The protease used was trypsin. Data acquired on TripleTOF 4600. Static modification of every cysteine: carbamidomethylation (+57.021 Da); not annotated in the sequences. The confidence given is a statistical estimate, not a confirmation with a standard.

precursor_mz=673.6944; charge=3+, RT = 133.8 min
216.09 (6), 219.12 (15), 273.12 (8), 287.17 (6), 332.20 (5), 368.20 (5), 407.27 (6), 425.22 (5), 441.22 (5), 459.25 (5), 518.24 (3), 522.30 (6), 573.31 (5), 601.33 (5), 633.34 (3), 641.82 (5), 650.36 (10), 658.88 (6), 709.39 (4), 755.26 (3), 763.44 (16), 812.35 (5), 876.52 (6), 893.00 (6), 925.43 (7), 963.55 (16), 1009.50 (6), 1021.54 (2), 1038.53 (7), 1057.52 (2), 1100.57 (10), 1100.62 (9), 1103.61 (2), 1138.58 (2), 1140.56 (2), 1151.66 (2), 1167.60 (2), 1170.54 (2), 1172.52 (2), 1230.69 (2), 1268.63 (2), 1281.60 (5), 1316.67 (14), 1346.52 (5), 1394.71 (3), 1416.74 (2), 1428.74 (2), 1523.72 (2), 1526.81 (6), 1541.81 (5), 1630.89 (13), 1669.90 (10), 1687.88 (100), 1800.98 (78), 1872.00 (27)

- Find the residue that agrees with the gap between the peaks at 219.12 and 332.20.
  The residue matching the gap of 113.08 is leucine or isoleucine (L/I), residue mass 113.08.

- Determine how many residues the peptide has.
  A total of 18 residues.

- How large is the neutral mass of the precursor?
  2018.061 Da = 3 × (m/z − 1.00728).

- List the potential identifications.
  FAIGSQVSEHSIIQDFLK [firm]

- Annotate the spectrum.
  m/z 219.12: b(2)
m/z 273.12: internal GSQ
m/z 332.20: b(3)
m/z 407.27: y(3)
m/z 522.30: y(4)
m/z 633.34: y(5)-NH3
m/z 650.36: y(5)
m/z 763.44: y(6)
m/z 876.52: y(7)
m/z 963.55: y(8)
m/z 1100.62: y(9)
m/z 1316.67: y(11)
m/z 1526.81: y(13)-NH3
m/z 1687.88: y(15)
m/z 1800.98: y(16)
m/z 1872.00: y(17)

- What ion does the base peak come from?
  m/z 1687.88 is identified as y(15), representing the last 15 residues (GSQVSEHSIIQDFLK), charge 1+.

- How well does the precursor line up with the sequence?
  With a calculated m/z of 673.6897, the error comes to +7.0 ppm.

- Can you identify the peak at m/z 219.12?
  The identity of the m/z 219.12 peak is b(2): the first 2 residues (FA), charge 1+.

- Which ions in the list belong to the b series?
  b2 and b3.